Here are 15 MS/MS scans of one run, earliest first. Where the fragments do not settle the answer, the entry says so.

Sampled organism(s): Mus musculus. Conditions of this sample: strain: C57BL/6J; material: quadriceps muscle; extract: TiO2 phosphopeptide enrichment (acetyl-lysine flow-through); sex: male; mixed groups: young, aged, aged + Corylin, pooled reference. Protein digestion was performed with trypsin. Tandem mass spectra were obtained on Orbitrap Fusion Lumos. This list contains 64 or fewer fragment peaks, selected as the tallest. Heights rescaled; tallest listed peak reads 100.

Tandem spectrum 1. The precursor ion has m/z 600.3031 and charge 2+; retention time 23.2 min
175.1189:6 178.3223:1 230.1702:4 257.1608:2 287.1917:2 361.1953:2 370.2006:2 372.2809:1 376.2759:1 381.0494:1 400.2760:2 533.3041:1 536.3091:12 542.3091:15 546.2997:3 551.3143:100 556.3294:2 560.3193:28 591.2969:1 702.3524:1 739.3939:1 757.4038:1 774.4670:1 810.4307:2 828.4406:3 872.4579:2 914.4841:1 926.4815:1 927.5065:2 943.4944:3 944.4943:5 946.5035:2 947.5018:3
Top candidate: (+229.16)-GLSS(+79.97)NSAVR (prob. 0.50); alternatively (+229.16)-GLS(+79.97)SNSAVR (prob. 0.45)
Organism: Mus musculus
Ion assignments for the first candidate:
175.1189 y1
546.2997 y5
287.1917 b1
400.2760 b2
257.1608 y2-NH3
702.3524 y7-H3PO4
556.3294 b4-H3PO4
757.4038 b6-H3PO4
828.4406 b7-H3PO4
927.5065 b8-H3PO4
372.2809 a2
551.3143 parent-H3PO4²⁺
591.2969 parent-H2O²⁺
230.1702 intact tag

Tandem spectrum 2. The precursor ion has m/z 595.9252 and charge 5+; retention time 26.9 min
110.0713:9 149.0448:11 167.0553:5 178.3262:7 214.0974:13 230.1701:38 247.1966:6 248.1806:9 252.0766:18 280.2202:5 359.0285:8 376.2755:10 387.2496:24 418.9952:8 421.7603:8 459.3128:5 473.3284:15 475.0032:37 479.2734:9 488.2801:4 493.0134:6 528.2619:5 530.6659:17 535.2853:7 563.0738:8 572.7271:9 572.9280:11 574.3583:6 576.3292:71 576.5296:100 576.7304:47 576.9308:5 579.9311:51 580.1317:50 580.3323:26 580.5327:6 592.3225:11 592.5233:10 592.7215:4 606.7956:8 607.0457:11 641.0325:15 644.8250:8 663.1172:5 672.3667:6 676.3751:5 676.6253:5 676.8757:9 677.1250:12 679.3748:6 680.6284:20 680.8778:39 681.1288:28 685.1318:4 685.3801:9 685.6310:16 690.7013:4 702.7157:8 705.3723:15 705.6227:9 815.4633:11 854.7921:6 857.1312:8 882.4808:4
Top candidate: (+229.16)-K(+229.16)ADS(+79.97)DSEDK(+229.16)GEESK(+229.16)PK(+229.16) (prob. 0.90)
Theoretical neutral mass: 2974.5874 Da
Organism: Mus musculus
Stretches of unproven order: K1-D3, S6-D8, K9-E12, S13-K14
Ion assignments:
376.2755 y1
473.3284 y2
459.3128 y4²⁺
530.6659 y8³⁺
641.0325 y11³⁺
679.3748 y12³⁺
387.2496 b3²⁺
528.2619 b5²⁺
421.7603 b4-H3PO4²⁺
479.2734 b5-H3PO4²⁺
644.8250 b8-H3PO4²⁺
576.3292 parent-H3PO4⁵⁺
592.3225 parent-H2O⁵⁺
592.5233 parent-NH3⁵⁺
230.1701 intact tag
576.5296 parent-H3PO4⁵⁺ iso1
576.7304 parent-H3PO4⁵⁺ iso2
576.9308 parent-H3PO4⁵⁺ iso3
592.7215 parent-NH3⁵⁺ iso1

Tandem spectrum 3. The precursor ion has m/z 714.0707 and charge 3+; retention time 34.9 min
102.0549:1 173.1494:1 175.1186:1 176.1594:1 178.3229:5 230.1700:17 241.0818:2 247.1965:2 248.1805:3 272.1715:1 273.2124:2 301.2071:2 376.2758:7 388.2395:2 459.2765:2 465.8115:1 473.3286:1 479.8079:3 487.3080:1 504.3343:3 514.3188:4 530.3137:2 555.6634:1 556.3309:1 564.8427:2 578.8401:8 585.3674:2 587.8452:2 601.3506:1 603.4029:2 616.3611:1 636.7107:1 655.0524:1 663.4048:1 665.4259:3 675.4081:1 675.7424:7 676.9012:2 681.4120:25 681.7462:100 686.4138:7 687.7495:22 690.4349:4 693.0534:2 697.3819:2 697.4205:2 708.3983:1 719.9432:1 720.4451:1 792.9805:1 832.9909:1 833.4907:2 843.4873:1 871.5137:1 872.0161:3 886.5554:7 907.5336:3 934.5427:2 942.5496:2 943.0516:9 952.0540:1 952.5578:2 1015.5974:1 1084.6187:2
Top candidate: (+229.16)-ASAAAK(+229.16)S(+79.97)EPVSVQK(+229.16) (prob. 0.99)
Theoretical neutral mass: 2139.1909 Da
Organism: Mus musculus
Stretches of unproven order: P9-V10
Ion assignments:
376.2758 y1
504.3343 y2
603.4029 y3
690.4349 y4
886.5554 y6
1015.5974 y7
301.2071 b1
388.2395 b2
459.2765 b3
530.3137 b4
601.3506 b5
479.8079 b6²⁺
487.3080 y2-NH3
1084.6187 y8-H3PO4
871.5137 y13-H3PO4²⁺
514.3188 b7-H3PO4²⁺
578.8401 b8-H3PO4²⁺
676.9012 b10-H3PO4²⁺
273.2124 a1
681.4120 parent-H3PO4³⁺
708.3983 parent-NH3³⁺
102.0549 imm. E
230.1700 intact tag
872.0161 y13-H3PO4²⁺ iso1

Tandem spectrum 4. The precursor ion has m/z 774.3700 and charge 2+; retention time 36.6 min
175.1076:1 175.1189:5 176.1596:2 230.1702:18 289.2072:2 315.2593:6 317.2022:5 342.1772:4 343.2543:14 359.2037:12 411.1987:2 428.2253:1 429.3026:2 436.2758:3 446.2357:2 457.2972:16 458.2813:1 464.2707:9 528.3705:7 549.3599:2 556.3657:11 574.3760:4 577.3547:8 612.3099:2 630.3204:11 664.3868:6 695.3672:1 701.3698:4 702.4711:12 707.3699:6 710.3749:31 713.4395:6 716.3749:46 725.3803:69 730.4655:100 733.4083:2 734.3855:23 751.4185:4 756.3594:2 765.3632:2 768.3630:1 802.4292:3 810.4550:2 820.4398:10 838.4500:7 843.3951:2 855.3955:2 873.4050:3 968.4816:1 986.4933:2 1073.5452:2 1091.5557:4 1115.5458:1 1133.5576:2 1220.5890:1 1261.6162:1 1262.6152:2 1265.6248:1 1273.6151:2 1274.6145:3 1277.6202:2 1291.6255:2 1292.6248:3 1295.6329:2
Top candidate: (+229.16)-SFISSS(+79.97)PSSPSR (prob. 0.70); alternatively (+229.16)-SFISSSPS(+79.97)SPSR (prob. 0.15); alternatively (+229.16)-SFISSSPSS(+79.97)PSR (prob. 0.10)
Organism: Mus musculus
Ion assignments for the first candidate:
175.1189 y1
359.2037 y3
446.2357 y4
630.3204 y6
317.2022 b1
464.2707 b2
577.3547 b3
664.3868 b4
751.4185 b5
342.1772 y3-NH3
428.2253 y4-H2O
612.3099 y6-H2O
873.4050 y9-H3PO4
986.4933 y10-H3PO4
1133.5576 y11-H3PO4
733.4083 b5-H2O
820.4398 b6-H3PO4
1091.5557 b9-H3PO4
289.2072 a1
436.2758 a2
549.3599 a3
725.3803 parent-H3PO4²⁺
765.3632 parent-H2O²⁺
230.1702 intact tag

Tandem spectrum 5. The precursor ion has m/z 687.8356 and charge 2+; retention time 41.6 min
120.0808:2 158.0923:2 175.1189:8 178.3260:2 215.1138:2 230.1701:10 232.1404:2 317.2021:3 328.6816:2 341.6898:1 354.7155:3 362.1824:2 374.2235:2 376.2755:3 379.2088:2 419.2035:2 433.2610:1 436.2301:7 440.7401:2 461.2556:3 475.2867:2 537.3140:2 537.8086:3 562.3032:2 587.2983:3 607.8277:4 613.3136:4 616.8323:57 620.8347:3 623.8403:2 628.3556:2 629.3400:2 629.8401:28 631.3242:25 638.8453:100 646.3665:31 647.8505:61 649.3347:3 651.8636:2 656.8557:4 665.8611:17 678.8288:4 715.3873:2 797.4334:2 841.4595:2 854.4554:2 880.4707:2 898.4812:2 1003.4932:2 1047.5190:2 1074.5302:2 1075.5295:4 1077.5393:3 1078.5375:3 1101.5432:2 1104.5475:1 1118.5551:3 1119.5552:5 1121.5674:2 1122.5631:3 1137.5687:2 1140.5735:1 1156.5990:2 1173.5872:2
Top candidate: (+229.16)-SGSTS(+79.97)PLGFGR (prob. 0.99)
Theoretical neutral mass: 1373.6543 Da
Organism: Mus musculus
Stretches of unproven order: P6-L7
Ion assignments:
175.1189 y1
232.1404 y2
379.2088 y3
436.2301 y4
646.3665 y6
317.2021 b1
374.2235 b2
461.2556 b3
562.3032 b4
158.0923 y1-NH3
215.1138 y2-NH3
362.1824 y3-NH3
419.2035 y4-NH3
629.3400 y6-NH3
715.3873 y7-H3PO4
631.3242 b5-H3PO4
841.4595 b7-H3PO4
898.4812 b8-H3PO4
433.2610 a3
638.8453 parent-H3PO4²⁺
678.8288 parent-H2O²⁺
120.0808 imm. F
230.1701 intact tag

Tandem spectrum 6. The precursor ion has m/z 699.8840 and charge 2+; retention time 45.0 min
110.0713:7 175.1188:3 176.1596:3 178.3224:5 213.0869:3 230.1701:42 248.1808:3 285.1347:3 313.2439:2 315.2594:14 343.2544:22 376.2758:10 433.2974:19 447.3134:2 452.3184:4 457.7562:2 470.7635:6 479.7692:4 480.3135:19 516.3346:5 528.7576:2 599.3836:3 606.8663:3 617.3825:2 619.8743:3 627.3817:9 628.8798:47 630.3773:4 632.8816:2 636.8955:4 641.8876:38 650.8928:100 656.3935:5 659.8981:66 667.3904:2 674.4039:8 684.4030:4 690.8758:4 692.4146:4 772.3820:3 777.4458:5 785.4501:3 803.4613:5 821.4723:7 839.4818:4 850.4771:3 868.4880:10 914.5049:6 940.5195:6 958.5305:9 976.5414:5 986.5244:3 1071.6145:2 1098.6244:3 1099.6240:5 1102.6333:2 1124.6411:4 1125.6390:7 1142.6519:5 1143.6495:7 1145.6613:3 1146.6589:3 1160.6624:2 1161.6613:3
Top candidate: (+229.16)-IHFGTT(+79.97)GK(+229.16) (prob. 0.98)
Theoretical neutral mass: 1397.7474 Da
Stretches of unproven order: none
Ion assignments:
376.2758 y1
433.2974 y2
772.3820 y5
528.7576 y7²⁺
343.2544 b1
480.3135 b2
627.3817 b3
684.4030 b4
785.4501 b5
516.3346 y3-H3PO4
617.3825 y4-H3PO4
674.4039 y5-H3PO4
821.4723 y6-H3PO4
958.5305 y7-H3PO4
479.7692 y7-H3PO4²⁺
868.4880 b6-H3PO4
315.2594 a1
452.3184 a2
599.3836 a3
650.8928 parent-H3PO4²⁺
690.8758 parent-H2O²⁺
285.1347 internal-HF
110.0713 imm. H
230.1701 intact tag

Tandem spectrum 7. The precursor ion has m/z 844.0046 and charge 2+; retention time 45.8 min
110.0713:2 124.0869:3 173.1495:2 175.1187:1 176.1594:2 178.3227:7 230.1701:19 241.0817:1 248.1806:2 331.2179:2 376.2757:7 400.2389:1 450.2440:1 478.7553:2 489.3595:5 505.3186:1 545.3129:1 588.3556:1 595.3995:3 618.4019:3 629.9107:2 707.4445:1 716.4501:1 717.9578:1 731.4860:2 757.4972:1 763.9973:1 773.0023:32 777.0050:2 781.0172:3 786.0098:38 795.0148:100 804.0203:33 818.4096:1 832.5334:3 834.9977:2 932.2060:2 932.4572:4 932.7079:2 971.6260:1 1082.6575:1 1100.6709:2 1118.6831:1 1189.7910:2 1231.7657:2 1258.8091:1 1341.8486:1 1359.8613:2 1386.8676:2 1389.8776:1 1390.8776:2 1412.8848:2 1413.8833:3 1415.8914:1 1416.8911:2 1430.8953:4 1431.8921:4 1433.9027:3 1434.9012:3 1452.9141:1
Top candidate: (+229.16)-TS(+79.97)K(+229.16)TIELK(+229.16) (prob. 0.99)
Theoretical neutral mass: 1685.9937 Da
Organism: Mus musculus
Stretches of unproven order: none
Ion assignments:
376.2757 y1
489.3595 y2
618.4019 y3
731.4860 y4
832.5334 y5
1189.7910 y6
595.3995 y6²⁺
331.2179 b1
1258.8091 y7-H3PO4
629.9107 y7-H3PO4²⁺
400.2389 b2-H3PO4
757.4972 b3-H3PO4
971.6260 b5-H3PO4
1100.6709 b6-H3PO4
795.0148 parent-H3PO4²⁺
834.9977 parent-H2O²⁺
230.1701 intact tag

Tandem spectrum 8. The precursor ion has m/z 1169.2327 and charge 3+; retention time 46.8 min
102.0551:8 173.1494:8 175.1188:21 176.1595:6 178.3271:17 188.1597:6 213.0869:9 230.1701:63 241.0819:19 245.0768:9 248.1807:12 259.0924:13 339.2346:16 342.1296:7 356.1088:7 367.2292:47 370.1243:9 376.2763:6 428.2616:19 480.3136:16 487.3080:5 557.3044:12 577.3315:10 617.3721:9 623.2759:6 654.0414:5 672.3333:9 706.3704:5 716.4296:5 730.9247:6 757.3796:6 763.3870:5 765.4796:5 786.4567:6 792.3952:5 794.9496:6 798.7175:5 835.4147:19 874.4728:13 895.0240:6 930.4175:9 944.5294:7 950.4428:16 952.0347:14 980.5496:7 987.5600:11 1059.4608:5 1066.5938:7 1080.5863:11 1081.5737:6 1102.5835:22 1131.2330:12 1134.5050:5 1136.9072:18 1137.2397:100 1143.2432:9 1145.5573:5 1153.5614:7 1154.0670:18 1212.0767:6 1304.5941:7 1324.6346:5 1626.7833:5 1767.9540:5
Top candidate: (+229.16)-HIHQELDK(+229.16)ELGESEGLS(+79.97)DDEETISTR (prob. 0.95)
Theoretical neutral mass: 3504.6663 Da
Organism: Mus musculus
Stretches of unproven order: Q4-E5, K8-E9, L10-E12, S13-D18, T22-T25
Ion assignments:
175.1188 y1
577.3315 y5
706.3704 y6
835.4147 y7
950.4428 y8
367.2292 b1
480.3136 b2
617.3721 b3
874.4728 b5
987.5600 b6
1102.5835 b7
794.9496 b9²⁺
944.5294 b12²⁺
1304.5941 y12-H3PO4
1153.5614 y19-H3PO4²⁺
339.2346 a1
102.0551 imm. E
230.1701 intact tag

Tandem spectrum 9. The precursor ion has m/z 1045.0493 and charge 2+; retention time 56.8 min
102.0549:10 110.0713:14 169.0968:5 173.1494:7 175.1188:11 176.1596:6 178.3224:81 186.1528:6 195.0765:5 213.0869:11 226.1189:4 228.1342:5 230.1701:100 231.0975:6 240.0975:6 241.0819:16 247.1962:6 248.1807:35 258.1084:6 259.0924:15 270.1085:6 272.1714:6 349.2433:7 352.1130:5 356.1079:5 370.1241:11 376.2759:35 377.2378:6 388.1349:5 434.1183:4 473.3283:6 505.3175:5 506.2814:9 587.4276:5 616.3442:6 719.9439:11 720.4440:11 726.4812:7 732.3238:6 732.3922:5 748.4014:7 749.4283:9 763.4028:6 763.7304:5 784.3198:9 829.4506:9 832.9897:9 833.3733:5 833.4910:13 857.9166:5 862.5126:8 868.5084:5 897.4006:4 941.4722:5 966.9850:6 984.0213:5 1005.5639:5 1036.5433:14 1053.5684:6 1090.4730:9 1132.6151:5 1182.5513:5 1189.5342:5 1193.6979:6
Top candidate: (+229.16)-FEC(+45.99)EISK(+229.16)ENEK(+229.16) (prob. 0.90)
Theoretical neutral mass: 2088.0840 Da
Organism: Mus musculus
Stretches of unproven order: C3-E4, S6-K7, E8-N9
Ion assignments:
376.2759 y1
505.3175 y2
748.4014 y4
377.2378 b1
506.2814 b2
784.3198 b4
897.4006 b5
349.2433 a1
1036.5433 parent-NH3²⁺
102.0549 imm. E
230.1701 intact tag

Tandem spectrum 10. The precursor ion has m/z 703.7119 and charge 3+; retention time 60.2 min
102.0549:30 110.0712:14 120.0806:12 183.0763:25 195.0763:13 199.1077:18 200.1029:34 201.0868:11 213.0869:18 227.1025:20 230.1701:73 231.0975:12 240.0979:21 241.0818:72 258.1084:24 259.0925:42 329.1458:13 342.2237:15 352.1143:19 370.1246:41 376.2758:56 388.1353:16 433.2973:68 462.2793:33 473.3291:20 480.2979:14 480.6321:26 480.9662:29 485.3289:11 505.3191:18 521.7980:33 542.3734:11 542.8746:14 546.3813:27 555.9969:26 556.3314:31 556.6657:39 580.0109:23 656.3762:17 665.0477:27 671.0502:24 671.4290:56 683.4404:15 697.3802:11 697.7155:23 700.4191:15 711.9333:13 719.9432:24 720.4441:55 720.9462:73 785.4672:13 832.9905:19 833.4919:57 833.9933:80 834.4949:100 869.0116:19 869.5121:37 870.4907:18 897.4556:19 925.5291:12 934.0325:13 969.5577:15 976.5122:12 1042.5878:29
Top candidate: (+229.16)-LAASQTS(+79.97)VPFDHLGK(+229.16) (prob. 0.60); alternatively (+229.16)-LAASQT(+79.97)SVPFDHLGK(+229.16) (prob. 0.35); alternatively (+229.16)-LAAS(+79.97)QTSVPFDHLGK(+229.16) (prob. 0.05)
Ion assignments for the first candidate:
376.2758 y1
433.2973 y2
546.3813 y3
683.4404 y4
342.2237 y4²⁺
1042.5878 y7
521.7980 y7²⁺
485.3289 b3
700.4191 b5
870.4907 b7-H3PO4
969.5577 b8-H3PO4
671.0502 parent-H3PO4³⁺
110.0712 imm. H
120.0806 imm. F
230.1701 intact tag

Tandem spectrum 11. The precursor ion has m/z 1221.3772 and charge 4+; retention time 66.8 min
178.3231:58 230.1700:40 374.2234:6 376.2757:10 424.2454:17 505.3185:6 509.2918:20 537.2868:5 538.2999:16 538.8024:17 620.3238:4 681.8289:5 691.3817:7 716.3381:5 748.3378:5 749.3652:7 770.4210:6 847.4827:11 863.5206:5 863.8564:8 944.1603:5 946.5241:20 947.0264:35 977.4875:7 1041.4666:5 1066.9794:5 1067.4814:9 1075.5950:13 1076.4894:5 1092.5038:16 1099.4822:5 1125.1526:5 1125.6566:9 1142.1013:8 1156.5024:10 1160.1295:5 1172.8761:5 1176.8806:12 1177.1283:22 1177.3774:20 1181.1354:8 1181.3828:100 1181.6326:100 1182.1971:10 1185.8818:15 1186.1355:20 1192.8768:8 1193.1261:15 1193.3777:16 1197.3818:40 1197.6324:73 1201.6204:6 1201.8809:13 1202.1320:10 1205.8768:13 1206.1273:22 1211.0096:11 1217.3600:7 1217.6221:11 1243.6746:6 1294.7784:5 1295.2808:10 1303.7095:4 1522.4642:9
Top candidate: (+229.16)-GSYM(+15.99)EVEDNRS(+79.97)QVETEDLILK(+229.16)PGVVHVIDIDRGEEK(+229.16) (prob. 0.80); alternatively (+229.16)-GSYM(+15.99)EVEDNRSQVET(+79.97)EDLILK(+229.16)PGVVHVIDIDRGEEK(+229.16) (prob. 0.05)
Organism: Mus musculus
Ion assignments for the first candidate:
376.2757 y1
505.3185 y2
691.3817 y4
847.4827 y5
424.2454 y5²⁺
1075.5950 y7
538.2999 y7²⁺
1303.7095 y9
770.4210 y11²⁺
946.5241 y15²⁺
1125.1526 y16²⁺
1294.7784 y19²⁺
863.5206 y19³⁺
374.2234 b2
537.2868 b3
1041.4666 b7
1156.5024 b8
620.3238 b4-CH4SO
749.3652 b5-CH4SO
1092.5038 b8-CH4SO
748.3378 b11-H3PO4²⁺
509.2918 a3
230.1700 intact tag
538.8024 y7²⁺ iso1
863.8564 y19³⁺ iso1
947.0264 y15²⁺ iso1
1125.6566 y16²⁺ iso1
1295.2808 y19²⁺ iso1

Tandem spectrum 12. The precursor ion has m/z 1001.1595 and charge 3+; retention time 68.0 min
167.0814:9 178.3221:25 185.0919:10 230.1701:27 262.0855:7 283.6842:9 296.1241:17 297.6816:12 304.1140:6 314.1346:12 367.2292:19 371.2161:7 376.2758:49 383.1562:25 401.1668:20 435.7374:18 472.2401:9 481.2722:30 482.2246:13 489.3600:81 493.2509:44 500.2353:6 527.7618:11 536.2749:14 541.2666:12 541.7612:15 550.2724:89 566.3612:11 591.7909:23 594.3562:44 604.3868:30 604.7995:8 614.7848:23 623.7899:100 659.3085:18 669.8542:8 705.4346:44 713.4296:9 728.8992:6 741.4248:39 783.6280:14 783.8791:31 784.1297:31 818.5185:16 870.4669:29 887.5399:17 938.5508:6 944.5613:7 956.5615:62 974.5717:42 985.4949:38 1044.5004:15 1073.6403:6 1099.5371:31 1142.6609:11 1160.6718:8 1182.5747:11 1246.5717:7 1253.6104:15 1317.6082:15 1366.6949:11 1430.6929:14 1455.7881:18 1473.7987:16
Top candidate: (+229.16)-HNLFEDNM(+15.99)ALPSESVSS(+79.97)LTDLK(+229.16) (prob. 0.95); alternatively (+229.16)-HNLFEDNM(+15.99)ALPSESVS(+79.97)SLTDLK(+229.16) (prob. 0.05)
Theoretical neutral mass: 3000.4557 Da
Organism: Mus musculus
Stretches of unproven order: P11-S17
Ion assignments for the first candidate:
376.2758 y1
489.3600 y2
604.3868 y3
705.4346 y4
818.5185 y5
367.2292 b1
481.2722 b2
594.3562 b3
297.6816 b3²⁺
741.4248 b4
371.2161 b4²⁺
870.4669 b5
435.7374 b5²⁺
985.4949 b6
493.2509 b6²⁺
1099.5371 b7
550.2724 b7²⁺
1246.5717 b8
623.7899 b8²⁺
1317.6082 b9
659.3085 b9²⁺
1430.6929 b10
887.5399 y6-H3PO4
974.5717 y7-H3PO4
1073.6403 y8-H3PO4
1160.6718 y9-H3PO4
1473.7987 y12-H3PO4
541.2666 b7-H2O²⁺
541.7612 b7-NH3²⁺
1182.5747 b8-CH4SO
614.7848 b8-H2O²⁺
1253.6104 b9-CH4SO
1366.6949 b10-CH4SO
566.3612 a3
713.4296 a4
167.0814 internal-PS-H2O
185.0919 internal-PS
262.0855 internal-NM(+15.99)
296.1241 internal-PSE-H2O
304.1140 internal-SES
314.1346 internal-PSE
401.1668 internal-PSES
500.2353 internal-PSESV
230.1701 intact tag

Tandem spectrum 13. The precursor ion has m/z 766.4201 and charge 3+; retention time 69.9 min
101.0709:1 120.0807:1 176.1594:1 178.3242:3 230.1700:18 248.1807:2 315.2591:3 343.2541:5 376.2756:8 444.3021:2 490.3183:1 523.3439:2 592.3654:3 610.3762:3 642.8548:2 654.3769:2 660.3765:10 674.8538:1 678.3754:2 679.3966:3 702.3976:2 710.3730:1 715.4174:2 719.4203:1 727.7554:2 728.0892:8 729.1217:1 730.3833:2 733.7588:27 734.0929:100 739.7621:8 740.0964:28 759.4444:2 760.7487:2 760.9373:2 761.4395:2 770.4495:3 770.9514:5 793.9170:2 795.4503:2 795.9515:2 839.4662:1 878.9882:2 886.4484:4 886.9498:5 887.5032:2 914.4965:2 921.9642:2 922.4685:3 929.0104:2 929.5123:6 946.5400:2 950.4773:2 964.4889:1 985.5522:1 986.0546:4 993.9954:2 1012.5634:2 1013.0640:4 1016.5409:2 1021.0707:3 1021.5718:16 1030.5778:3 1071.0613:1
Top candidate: (+229.16)-LTTDVQEFK(+229.16)S(+79.97)SFK(+229.16) (prob. 0.98)
Theoretical neutral mass: 2296.2325 Da
Organism: Mus musculus
Stretches of unproven order: T3-D4, F8-K9
Ion assignments:
376.2756 y1
523.3439 y2
610.3762 y3
343.2541 b1
444.3021 b2
660.3765 b4
759.4444 b5
887.5032 b6
1016.5409 b7
760.9373 b9²⁺
592.3654 y3-H2O
679.3966 y4-H3PO4
770.4495 y9-H3PO4²⁺
929.0104 y12-H3PO4²⁺
795.4503 b10-H3PO4²⁺
315.2591 a1
733.7588 parent-H3PO4³⁺
760.7487 parent-NH3³⁺
101.0709 imm. Q
120.0807 imm. F
230.1700 intact tag
761.4395 b9²⁺ iso1
770.9514 y9-H3PO4²⁺ iso1
795.9515 b10-H3PO4²⁺ iso1

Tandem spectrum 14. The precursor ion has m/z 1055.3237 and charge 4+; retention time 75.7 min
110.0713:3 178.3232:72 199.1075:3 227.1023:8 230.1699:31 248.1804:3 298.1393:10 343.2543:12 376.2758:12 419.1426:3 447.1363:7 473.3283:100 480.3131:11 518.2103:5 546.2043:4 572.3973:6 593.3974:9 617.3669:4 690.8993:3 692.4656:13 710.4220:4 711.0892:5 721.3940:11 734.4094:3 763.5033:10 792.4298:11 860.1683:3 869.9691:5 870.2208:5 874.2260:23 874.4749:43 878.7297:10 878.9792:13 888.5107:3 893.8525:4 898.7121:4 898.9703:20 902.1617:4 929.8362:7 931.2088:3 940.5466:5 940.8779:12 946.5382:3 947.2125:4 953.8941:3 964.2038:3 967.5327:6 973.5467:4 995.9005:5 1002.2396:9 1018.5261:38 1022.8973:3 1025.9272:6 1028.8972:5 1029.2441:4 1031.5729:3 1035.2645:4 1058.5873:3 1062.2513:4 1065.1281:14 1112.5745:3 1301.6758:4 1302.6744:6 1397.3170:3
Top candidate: (+229.16)-LHLVAPEELLSDRK(+229.16)S(+79.97)PGPGPATLPSVPEAC(+45.99)VPK(+229.16) (prob. 0.70); alternatively (+229.16)-LHLVAPEELLS(+79.97)DRK(+229.16)SPGPGPATLPSVPEAC(+45.99)VPK(+229.16) (prob. 0.15)
Organism: Mus musculus
Ion assignments for the first candidate:
376.2758 y1
473.3283 y2
572.3973 y3
721.3940 y4
792.4298 y5
1018.5261 y7
1301.6758 y10
343.2543 b1
480.3131 b2
593.3974 b3
692.4656 b4
763.5033 b5
1065.1281 b15-H3PO4²⁺
298.1393 internal-APE
447.1363 internal-PEAC(+45.99)
546.2043 internal-PEAC(+45.99)V
110.0713 imm. H
230.1699 intact tag
1302.6744 y10 iso1

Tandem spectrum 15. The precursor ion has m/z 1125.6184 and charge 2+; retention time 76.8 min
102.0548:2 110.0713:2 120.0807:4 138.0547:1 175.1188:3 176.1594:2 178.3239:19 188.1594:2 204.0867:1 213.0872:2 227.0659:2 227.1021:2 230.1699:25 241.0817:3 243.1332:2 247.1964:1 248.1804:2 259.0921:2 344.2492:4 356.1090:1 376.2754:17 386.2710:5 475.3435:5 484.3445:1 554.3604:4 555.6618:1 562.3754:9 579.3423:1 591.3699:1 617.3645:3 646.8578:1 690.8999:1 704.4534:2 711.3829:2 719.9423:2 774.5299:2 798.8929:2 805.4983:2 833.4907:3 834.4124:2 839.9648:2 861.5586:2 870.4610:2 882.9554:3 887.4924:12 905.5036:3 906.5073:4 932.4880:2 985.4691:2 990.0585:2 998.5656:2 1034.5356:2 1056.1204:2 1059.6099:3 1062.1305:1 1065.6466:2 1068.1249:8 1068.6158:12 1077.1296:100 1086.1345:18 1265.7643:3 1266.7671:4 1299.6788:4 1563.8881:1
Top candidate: (+229.16)-RVS(+79.97)FADSLGFSLVSVK(+229.16) (prob. 0.98)
Theoretical neutral mass: 2249.2227 Da
Organism: Mus musculus
Stretches of unproven order: V2-A5, S7-L8, G9-F10, L12-V13
Ion assignments:
376.2754 y1
475.3435 y2
562.3754 y3
774.5299 y5
861.5586 y6
1065.6466 y8
1265.7643 y10
690.8999 y11²⁺
386.2710 b1
985.4691 b6
554.3604 b3-H3PO4
887.4924 b6-H3PO4
120.0807 imm. F
230.1699 intact tag
1266.7671 y10 iso1